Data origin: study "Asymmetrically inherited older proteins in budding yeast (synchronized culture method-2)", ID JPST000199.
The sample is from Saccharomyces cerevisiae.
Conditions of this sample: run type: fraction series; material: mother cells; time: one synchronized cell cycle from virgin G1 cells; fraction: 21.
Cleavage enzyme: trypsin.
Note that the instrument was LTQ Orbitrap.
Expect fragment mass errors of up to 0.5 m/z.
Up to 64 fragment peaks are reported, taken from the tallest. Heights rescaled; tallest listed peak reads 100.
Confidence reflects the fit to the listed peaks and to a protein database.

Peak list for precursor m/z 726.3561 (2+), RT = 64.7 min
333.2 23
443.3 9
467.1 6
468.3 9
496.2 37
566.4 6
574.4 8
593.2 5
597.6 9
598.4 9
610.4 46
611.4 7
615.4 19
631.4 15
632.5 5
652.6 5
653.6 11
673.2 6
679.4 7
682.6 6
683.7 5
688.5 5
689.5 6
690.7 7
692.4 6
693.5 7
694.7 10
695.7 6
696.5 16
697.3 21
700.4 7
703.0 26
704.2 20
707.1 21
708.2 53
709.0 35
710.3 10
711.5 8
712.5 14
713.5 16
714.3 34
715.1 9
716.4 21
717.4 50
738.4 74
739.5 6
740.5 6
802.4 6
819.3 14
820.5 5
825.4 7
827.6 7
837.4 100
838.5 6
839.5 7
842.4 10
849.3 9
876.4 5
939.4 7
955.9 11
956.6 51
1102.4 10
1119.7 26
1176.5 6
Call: no peptide assigned